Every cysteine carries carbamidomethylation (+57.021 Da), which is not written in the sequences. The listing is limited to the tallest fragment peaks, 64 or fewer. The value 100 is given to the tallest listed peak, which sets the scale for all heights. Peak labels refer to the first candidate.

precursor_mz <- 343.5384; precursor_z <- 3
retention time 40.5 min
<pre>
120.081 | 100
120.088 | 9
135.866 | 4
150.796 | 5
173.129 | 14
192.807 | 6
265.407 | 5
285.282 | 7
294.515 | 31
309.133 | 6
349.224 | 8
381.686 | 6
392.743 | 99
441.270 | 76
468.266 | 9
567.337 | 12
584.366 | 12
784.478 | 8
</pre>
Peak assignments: none
Peptide call: unknown

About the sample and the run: Source organism: Homo sapiens. Fragmentation used: HCD.